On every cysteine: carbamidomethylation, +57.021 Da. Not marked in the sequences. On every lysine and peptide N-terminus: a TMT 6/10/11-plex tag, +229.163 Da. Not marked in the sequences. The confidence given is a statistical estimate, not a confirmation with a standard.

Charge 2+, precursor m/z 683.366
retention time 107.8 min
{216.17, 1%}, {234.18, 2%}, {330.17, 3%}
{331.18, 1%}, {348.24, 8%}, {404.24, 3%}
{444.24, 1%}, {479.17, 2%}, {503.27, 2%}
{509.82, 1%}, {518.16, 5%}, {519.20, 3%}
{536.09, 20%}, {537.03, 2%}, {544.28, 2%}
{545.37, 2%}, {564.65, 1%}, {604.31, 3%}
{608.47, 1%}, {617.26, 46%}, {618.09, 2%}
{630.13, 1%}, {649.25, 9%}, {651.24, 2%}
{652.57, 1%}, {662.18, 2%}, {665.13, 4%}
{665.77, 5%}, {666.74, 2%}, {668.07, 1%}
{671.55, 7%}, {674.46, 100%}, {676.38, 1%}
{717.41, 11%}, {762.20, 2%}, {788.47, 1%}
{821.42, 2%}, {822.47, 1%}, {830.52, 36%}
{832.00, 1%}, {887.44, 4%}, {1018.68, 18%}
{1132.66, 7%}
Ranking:
* TATTLIGMNTN: very strong
Modifications: only the fixed ones
Elemental formula: C54[13C]4H101N14[15N]O20S
Theoretical neutral mass: 1364.7173 Da
Backbone bonds with an ion: 6 of 10
Taxon: Paratrimastix pyriformis
Neutral mass: 1364.717 Da
Residues the ladder does not order: T1-T4, T10-N11
Fragment annotation: 674.46 prec-H2O++; 830.52 b6; 536.09 y5; 1018.68 b8; 717.41 b5; 649.25 y6; 348.24 y3; 1132.66 b9; 518.16 y5-H2O; 887.44 b7; 330.17 y3-H2O; 604.31 b4; 234.18 y2; 537.03 y5 M+1

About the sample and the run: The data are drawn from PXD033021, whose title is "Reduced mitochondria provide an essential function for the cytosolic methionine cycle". The origin of the sample is Paratrimastix pyriformis. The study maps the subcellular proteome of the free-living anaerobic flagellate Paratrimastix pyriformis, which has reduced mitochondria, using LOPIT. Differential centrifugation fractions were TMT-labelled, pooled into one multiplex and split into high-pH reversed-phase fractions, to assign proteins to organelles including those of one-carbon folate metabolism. Recorded for this sample: material: cells; tmt channels: differential centrifugation subcellular fractions (LOPIT). Protease for the digest: trypsin. Instrument: Orbitrap Fusion, CID. Fragments were measured at unit resolution, so match them within 0.5 m/z.